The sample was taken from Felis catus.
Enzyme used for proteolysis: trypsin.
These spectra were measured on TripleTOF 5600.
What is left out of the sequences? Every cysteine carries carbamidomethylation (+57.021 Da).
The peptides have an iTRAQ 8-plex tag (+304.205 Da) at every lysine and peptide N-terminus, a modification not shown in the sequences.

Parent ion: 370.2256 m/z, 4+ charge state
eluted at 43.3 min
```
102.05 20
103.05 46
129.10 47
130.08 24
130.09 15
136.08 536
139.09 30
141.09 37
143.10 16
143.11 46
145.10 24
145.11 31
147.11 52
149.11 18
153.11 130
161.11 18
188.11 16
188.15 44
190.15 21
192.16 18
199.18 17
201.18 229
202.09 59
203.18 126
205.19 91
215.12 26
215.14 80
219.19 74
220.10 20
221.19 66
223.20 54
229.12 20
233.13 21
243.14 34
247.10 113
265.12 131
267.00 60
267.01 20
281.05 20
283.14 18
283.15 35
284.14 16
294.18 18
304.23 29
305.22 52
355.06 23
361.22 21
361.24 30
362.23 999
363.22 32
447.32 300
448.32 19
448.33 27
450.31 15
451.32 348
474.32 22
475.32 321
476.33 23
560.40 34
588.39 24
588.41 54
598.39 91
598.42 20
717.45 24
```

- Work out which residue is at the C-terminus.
  Lysine (K)

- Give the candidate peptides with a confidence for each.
  * GLLEYFK [99%]

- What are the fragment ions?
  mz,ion
362.23,b1
136.08,imm(Y)
451.32,y1
475.32,b2
447.32,a2
598.39,y2
560.40,a3
588.39,b3
717.45,b4
102.05,imm(E)

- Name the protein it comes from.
  GB1/RHD3-type G domain-containing protein (ATL3, A0ABI8AGF4), residues 302 to 308.

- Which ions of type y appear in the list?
  y1 and y2.